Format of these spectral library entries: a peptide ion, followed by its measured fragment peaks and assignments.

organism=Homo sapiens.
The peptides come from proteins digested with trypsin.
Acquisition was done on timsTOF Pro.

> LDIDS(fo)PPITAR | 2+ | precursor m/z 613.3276
1. 229.12,"10" <b2>
2. 249.17,"8"
3. 302.19,"6"
4. 327.70,"8" <y6++>
5. 329.68,"6"
6. 342.20,"8" <b3>
7. 344.14,"6"
8. 347.20,"6" <y3>
9. 372.16,"8"
10. 376.21,"6" <y7-H2O++>
11. 425.72,"6"
12. 427.24,"6"
13. 457.23,"11" <b4>
14. 457.27,"12"
15. 459.18,"10"
16. 474.19,"6"
17. 526.25,"10"
18. 533.19,"6"
19. 557.34,"15" <y5>
20. 569.35,"6"
21. 598.00,"8"
22. 602.34,"10"
23. 604.35,"7"
24. 637.37,"6" <y6-NH3>
25. 654.40,"83" <y6>
26. 661.33,"6"
27. 666.82,"9"
28. 676.82,"8"
29. 698.34,"7"
30. 731.38,"9"
31. 732.30,"8"
32. 734.38,"9"
33. 737.35,"6"
34. 751.39,"12"
35. 769.42,"92" <y7>
36. 884.45,"100" <y8>
37. 913.54,"10"
38. 914.53,"6"
39. 997.53,"15" <y9>
40. 1112.56,"15" <y10>
Certainty: probable

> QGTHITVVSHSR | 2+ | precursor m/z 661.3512
1. 252.16,"2"
2. 296.14,"3" <internal GTH>
3. 379.18,"12"
4. 396.20,"4" <a4>
5. 399.21,"3" <y3>
6. 406.18,"4" <b4-H2O>
7. 407.17,"19" <b4-NH3>
8. 409.22,"2"
9. 424.19,"3" <b4>
10. 425.20,"2"
11. 486.24,"8" <y4>
12. 491.27,"3"
13. 492.26,"9"
14. 509.29,"5" <y9-H2O++>
15. 510.28,"4"
16. 513.82,"2"
17. 518.29,"10" <y9++>
18. 519.27,"3" <b5-H2O>
19. 520.25,"7" <b5-NH3>
20. 537.28,"9" <b5>
21. 585.31,"19" <y5>
22. 603.29,"4"
23. 621.30,"7" <b6-NH3>
24. 621.83,"2"
25. 630.84,"3"
26. 643.34,"8"
27. 643.84,"12"
28. 644.83,"2"
29. 652.35,"58" <precursor-H2O++>
30. 652.84,"100" <precursor-NH3++>
31. 684.38,"16" <y6>
32. 721.37,"3"
33. 737.39,"2" <b7>
34. 741.40,"3"
35. 767.41,"2" <y7-H2O>
36. 768.40,"5" <y7-NH3>
37. 785.42,"41" <y7>
38. 898.49,"2"
39. 898.51,"18" <y8>
40. 1035.57,"8" <y9>
Certainty: secure